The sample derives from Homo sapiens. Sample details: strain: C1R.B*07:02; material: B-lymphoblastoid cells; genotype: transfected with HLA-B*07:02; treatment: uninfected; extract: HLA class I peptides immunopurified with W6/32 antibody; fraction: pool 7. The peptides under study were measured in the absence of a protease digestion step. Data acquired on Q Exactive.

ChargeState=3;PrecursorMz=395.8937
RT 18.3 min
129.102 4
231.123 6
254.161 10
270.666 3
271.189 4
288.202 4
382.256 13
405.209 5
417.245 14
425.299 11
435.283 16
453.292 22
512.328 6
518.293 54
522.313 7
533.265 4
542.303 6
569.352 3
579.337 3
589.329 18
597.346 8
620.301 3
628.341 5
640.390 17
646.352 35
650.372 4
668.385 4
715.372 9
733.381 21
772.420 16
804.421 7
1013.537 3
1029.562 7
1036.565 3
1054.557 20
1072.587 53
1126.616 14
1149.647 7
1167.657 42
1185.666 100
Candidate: RPKASGATERL
Est. probability: 99%
Alternative assignments: none
PTMs: none | Molecular formula: C49H88N18O16 | Monoisotopic mass: 1184.6626 Da | Precursor error: -2.8 ppm | Intensity explained: 68% | Cleavages seen: 9 of 10 | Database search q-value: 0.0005 | Order taken from the database: R10-L11
Fragment matches: 1185.666 p, 518.293 y4, 646.352 y6, 453.292 b4, 733.381 y7, 589.329 y5, 640.390 a7, 435.283 b4-18, 417.245 y3, 382.256 b3, 425.299 a4, 254.161 b2, 715.372 y7-18, 597.346 b6, 522.313 b5-18, 804.421 y8, 1029.562 y10, 628.341 y6-18, 288.202 y2, 650.372 b7-18, 668.385 b7, 1036.565 b10-18, 270.666 b5^2+, 579.337 b6-18, 569.352 a6